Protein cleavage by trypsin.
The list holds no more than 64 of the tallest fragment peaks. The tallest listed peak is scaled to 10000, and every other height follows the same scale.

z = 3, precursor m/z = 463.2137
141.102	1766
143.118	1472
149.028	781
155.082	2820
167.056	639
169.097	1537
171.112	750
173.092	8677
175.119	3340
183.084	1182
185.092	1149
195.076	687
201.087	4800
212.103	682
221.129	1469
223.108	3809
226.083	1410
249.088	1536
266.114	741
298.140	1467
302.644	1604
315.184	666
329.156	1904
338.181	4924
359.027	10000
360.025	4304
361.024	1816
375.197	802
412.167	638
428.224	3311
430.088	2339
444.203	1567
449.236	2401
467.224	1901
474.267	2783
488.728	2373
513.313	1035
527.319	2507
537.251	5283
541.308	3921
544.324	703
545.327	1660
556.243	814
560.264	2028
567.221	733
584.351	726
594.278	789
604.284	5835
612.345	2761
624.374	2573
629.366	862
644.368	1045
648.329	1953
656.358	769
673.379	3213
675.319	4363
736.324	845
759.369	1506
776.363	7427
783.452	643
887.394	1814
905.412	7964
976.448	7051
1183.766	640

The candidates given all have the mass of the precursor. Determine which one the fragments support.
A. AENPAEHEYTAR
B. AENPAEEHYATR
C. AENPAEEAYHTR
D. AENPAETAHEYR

AENPAETAHEYR, labeled D. b and y ions matched in the spectrum: 8 for A, 8 for B, 8 for C and 13 for D.

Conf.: 99%
Peak identities:
m/z 141.102: int PA-CO
m/z 169.097: int PA
m/z 173.092: a2
m/z 175.119: y1
m/z 201.087: b2
m/z 212.103: int NP
m/z 298.140: int PAE
m/z 302.644: y4++
m/z 329.156: y5-H2O++
m/z 338.181: y2
m/z 444.203: y7-H2O++
m/z 467.224: y3
m/z 488.728: y8++
m/z 537.251: y9++
m/z 594.278: y10++
m/z 604.284: y4
m/z 675.319: y5
m/z 776.363: y6
m/z 887.394: y7-H2O
m/z 905.412: y7
m/z 976.448: y8